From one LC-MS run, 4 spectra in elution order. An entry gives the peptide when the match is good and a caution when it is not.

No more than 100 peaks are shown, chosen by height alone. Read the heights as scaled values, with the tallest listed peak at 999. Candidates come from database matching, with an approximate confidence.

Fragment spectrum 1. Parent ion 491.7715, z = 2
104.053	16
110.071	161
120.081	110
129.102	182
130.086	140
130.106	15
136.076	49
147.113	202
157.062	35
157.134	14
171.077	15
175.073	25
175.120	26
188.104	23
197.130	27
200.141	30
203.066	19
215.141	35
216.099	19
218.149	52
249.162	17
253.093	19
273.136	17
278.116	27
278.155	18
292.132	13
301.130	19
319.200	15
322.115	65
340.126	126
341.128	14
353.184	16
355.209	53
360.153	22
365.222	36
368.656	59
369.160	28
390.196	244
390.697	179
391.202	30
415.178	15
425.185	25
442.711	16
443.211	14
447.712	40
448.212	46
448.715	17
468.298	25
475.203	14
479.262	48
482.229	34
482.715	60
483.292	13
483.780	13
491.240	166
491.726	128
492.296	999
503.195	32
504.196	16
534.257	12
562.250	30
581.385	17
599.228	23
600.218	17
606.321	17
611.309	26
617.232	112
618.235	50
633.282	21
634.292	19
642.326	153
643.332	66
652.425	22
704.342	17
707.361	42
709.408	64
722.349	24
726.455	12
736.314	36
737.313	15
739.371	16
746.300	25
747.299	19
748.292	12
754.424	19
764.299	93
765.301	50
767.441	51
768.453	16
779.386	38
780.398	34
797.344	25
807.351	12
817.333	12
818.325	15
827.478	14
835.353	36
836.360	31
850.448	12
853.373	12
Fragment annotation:
mz,ion
147.113,y(1) +K
468.298,y(4) +AHI
581.385,y(5) +I
652.425,y(6) +A
767.441,y(7) +D
216.099,b(2) +NT
129.102,y(1)-H2O
130.086,y(1)-NH3
188.104,a(2)
110.071,imm(H)
130.106,y(1)-H2O isotope
ID: NTDAIAHIK 0.70
Probable second peptide in the scan: SDHYNFAK/2 at m/z 491.22, with b(2) 203.066, y(2) 218.149, b(3) 340.126, y(3) 365.222, y(4) 479.262, b(4) 503.195, b(5) 617.232, y(5) 642.326, b(6) 764.299, y(6) 779.386

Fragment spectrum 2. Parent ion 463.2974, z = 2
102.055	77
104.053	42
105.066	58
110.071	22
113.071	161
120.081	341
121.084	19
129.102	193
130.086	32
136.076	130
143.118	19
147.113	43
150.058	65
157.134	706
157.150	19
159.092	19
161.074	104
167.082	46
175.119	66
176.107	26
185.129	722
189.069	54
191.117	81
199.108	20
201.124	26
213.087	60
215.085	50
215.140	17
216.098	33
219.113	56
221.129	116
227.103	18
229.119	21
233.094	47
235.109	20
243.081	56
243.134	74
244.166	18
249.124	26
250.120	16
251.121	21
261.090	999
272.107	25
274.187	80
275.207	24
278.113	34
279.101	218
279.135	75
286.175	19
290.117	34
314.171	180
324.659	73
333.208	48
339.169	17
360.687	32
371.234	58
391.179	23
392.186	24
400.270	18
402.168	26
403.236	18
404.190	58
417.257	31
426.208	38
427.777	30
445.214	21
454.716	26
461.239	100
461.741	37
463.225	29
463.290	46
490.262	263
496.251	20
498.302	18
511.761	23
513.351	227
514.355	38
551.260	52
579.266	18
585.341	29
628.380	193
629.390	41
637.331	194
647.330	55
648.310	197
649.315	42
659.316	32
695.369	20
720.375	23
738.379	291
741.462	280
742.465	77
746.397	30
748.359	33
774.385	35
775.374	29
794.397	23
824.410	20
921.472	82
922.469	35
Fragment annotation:
mz,ion
147.113,y(1) +K
244.166,y(2) +P
400.270,y(3) +R
513.351,y(4) +I
628.380,y(5) +D
741.462,y(6) +L
371.234,y(6)^2+
427.777,y(7)^2+ +L
185.129,b(2) +AL
129.102,y(1)-H2O
130.086,y(1)-NH3
157.134,a(2)
498.302,int. LDIR
514.355,y(4) isotope
742.465,y(6) isotope
ID: ALLDIRPK 0.98

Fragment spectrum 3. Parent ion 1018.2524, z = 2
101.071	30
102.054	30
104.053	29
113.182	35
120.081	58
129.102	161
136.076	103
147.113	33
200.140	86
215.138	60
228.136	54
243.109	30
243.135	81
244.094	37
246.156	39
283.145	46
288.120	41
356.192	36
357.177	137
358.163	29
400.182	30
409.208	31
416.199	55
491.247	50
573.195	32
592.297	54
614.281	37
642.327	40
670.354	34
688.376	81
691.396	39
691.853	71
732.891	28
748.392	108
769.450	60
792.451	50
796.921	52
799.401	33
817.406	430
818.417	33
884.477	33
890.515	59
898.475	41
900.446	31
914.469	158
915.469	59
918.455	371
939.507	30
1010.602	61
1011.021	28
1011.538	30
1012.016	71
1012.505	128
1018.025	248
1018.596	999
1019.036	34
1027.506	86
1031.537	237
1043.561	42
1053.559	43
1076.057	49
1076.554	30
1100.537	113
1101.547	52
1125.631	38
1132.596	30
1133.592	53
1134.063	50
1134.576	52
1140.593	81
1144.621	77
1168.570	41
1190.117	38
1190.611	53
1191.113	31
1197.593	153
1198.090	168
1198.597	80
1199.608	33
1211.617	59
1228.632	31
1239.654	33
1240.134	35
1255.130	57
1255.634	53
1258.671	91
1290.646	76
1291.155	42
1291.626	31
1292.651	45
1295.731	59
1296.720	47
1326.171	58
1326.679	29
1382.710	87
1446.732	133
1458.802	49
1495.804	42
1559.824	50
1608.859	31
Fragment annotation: no ion series assigned
ID: unknown

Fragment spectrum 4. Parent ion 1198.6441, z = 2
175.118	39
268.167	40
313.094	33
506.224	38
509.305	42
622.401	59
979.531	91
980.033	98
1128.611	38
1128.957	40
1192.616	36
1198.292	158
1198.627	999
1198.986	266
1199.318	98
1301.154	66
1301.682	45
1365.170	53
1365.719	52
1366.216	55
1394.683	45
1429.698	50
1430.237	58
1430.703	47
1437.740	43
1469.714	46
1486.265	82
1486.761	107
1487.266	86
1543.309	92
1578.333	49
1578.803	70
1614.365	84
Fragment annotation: no ion series assigned
ID: not identified

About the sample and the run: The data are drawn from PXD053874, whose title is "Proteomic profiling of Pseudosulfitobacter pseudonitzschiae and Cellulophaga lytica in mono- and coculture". The study's record names Cellulophaga lytica and Pseudosulfitobacter pseudonitzschiae. Digestion was done with trypsin. Mass spectrometer: Orbitrap Exploris 480. Fragmentation method: HCD.